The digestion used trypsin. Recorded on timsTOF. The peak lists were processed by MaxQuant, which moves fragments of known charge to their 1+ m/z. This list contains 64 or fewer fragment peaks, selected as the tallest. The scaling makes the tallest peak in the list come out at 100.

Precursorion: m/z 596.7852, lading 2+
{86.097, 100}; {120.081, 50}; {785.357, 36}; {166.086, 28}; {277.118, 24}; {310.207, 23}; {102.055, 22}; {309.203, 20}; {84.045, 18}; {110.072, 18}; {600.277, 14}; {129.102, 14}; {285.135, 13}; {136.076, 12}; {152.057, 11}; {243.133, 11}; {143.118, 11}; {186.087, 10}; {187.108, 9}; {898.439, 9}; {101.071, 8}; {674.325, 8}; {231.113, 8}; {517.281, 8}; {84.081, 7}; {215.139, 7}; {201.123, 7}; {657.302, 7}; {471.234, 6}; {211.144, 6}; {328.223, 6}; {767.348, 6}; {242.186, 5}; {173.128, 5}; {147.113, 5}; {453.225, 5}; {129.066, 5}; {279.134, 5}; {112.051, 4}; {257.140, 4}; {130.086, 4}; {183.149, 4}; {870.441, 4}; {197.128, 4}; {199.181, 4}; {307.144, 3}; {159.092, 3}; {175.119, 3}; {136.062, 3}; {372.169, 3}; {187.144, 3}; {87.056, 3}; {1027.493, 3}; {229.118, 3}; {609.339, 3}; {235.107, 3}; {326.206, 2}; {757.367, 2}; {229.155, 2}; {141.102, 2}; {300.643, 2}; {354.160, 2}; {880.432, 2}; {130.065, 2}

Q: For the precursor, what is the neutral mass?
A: 1191.556 Da, calculated as (m/z − 1.00728) × 2.

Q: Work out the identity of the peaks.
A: y1 +F at 166.086; b2 +HF at 285.135; b3 +S at 372.169; b4 +V at 471.234; b5 +E at 600.277; b5++ at 300.643; b6 +G at 657.302; b7 +Q at 785.357; b8 +L at 898.439; b9 +E at 1027.493; y2-H2O at 277.118; b3-H2O at 354.160; b4-H2O at 453.225; b7-H2O at 767.348; b8-H2O at 880.432; a2 at 257.140; a7 at 757.367; a8 at 870.441; internal-GQ at 186.087; internal-SV at 187.108; internal-VE-CO at 201.123; internal-LE-CO at 215.139; internal-VE at 229.118; internal-FS at 235.107; internal-LE at 243.133; immonium E-H2O at 84.045; immonium L/I at 86.097; immonium Q at 101.071; immonium E at 102.055; immonium H at 110.072; immonium F at 120.081

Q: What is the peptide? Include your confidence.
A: HFSVEGQLEF, 99%

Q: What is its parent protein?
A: Heat shock protein HSP 90-alpha (Hsp90aa1, P07901), residues 329 to 338 (not unique: other genes encoding it, 2).

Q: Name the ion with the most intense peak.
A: Ion immonium L/I is the peak at m/z 86.097: the immonium ion of leucine or isoleucine.